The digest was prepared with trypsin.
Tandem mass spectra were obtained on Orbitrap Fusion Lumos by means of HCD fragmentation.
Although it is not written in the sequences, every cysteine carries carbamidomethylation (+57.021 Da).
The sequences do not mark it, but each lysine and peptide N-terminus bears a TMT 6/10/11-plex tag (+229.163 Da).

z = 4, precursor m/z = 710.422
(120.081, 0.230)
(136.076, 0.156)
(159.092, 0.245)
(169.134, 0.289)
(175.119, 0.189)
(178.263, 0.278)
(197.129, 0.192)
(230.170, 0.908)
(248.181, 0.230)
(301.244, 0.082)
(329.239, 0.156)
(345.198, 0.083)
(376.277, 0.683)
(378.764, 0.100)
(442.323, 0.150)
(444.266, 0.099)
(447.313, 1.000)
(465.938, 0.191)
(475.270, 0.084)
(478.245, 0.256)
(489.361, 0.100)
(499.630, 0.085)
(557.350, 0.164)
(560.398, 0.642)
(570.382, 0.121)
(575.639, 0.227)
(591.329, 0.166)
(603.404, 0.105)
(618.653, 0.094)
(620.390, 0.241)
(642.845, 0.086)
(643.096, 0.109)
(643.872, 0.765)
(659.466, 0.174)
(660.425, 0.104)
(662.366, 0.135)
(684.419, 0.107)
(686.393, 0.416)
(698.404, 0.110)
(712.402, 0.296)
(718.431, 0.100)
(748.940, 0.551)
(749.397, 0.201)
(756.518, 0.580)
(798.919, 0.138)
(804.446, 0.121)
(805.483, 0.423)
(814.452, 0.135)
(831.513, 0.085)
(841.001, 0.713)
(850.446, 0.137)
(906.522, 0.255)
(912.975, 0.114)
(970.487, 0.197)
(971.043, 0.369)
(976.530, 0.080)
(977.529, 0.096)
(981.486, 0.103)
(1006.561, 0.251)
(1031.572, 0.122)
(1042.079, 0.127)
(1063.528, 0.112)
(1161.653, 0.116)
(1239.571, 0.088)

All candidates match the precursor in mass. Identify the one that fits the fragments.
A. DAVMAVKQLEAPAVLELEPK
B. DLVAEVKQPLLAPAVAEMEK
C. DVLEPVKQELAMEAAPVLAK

DVLEPVKQELAMEAAPVLAK, candidate C.

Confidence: firm, 99%
Annotated peaks:
447.313 → y2
230.170 → cleaved tag
841.001 → b11^2+
376.277 → y1
560.398 → y3
756.518 → y5
748.940 → b9^2+
805.483 → b10^2+
686.393 → b4
971.043 → b13^2+
169.134 → internal PV-CO
906.522 → b12^2+
1006.561 → b14^2+
620.390 → b7^2+
197.129 → internal PV
659.466 → y4
557.350 → b3
1042.079 → b15^2+
684.419 → b8^2+
378.764 → y5^2+
718.431 → y16^3+
444.266 → b2
345.198 → b1